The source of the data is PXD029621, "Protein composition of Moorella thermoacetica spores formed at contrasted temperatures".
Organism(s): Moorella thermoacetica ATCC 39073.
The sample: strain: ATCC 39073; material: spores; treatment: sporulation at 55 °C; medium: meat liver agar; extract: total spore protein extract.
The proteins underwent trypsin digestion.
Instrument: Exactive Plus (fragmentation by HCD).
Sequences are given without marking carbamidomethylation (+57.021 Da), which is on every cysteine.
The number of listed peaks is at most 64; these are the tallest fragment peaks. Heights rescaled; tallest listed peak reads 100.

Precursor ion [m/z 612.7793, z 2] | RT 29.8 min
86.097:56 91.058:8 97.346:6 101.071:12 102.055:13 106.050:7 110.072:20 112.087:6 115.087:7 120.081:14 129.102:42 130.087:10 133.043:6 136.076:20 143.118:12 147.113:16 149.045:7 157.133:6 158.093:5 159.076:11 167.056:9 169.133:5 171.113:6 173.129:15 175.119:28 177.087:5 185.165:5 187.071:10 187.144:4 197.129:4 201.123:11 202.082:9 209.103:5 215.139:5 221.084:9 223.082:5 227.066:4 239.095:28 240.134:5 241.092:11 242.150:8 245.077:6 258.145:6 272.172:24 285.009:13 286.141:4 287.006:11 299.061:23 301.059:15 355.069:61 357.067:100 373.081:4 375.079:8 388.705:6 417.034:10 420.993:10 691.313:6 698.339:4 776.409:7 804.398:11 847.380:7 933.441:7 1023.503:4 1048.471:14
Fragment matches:
mz,ion
86.097,imm(L/I)
102.055,imm(E)
106.050,y1
112.087,imm(R-NH3)
120.081,imm(F)
159.076,y2-H2O
177.087,y2
202.082,b2
691.313,b6
776.409,a7
804.398,b7
933.441,b8
1048.471,b9
Match: SNFREGIEDAS
Probability: 0.99
Modified residues: none
Share of listed intensity explained: 20%
Source protein: Phosphocarrier protein HPr (Moth_0015, Q2RMI4)
Species: Moorella thermoacetica
Observed mass: 1223.544 Da
Residues the ladder does not order: S1-N2, F3-G6